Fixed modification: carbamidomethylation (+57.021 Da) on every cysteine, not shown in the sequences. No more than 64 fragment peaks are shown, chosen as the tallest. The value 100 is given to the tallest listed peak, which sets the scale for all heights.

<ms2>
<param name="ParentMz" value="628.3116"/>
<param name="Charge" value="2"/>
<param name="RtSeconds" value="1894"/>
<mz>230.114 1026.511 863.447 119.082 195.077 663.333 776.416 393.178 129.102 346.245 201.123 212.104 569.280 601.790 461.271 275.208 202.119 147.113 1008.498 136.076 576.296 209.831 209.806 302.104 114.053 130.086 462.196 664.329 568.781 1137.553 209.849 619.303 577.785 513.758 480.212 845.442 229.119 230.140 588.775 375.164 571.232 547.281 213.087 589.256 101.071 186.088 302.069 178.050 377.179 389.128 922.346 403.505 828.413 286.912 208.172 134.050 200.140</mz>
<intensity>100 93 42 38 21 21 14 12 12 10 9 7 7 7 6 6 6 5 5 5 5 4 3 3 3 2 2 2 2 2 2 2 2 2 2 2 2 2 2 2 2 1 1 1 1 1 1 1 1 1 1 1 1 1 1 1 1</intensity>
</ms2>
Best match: TQYSLSDDAKK (confidence 99%)
Mods: none
Molecular formula: C53H86N14O21
Calculated mass: 1254.6092 Da
Intensity explained: 79%
Protein match: Formate--tetrahydrofolate ligase (fhs, A0A3S6QUU8)
Precursor neutral mass: 1254.609 Da
Stretches of unproven order: none
Peaks accounted for: 101.07 = Q immonium, 129.10 = y_1-H2O, 130.09 = y_1-NH3, 136.08 = Y immonium, 147.11 = y_1, 200.14 = int(AK), 201.12 = int(SL), 202.12 = a_2, 212.10 = b_2-H2O, 213.09 = b_2-NH3, 230.11 = b_2, 275.21 = y_2, 346.25 = y_3, 375.16 = b_3-H2O, 389.13 = int(SDDA), 393.18 = b_3, 461.27 = y_4, 462.20 = b_4-H2O, 480.21 = b_4, 513.76 = y_9(2+), 568.78 = y_10-H2O(2+), 569.28 = y_10-NH3(2+), 576.30 = y_5, 577.79 = y_10(2+), 619.30 = precursor-H2O(2+), 663.33 = y_6, 776.42 = y_7, 845.44 = y_8-H2O, 863.45 = y_8, 1008.50 = y_9-H2O, 1026.51 = y_9, 1137.55 = y_10-NH3

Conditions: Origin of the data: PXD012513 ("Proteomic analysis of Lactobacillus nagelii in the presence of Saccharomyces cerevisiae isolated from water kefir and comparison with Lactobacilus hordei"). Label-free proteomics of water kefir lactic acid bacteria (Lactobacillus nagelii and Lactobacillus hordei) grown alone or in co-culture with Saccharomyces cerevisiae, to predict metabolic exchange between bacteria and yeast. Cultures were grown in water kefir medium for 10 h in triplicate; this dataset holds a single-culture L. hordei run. Sample details: organism: Liquorilactobacillus hordei; strain: TMW 1.1822; material: whole culture cells; treatment: none (single culture); time: 10 hour; medium: water kefir medium. The protease here was trypsin. The spectra come from Q Exactive HF, and fragmentation was by HCD.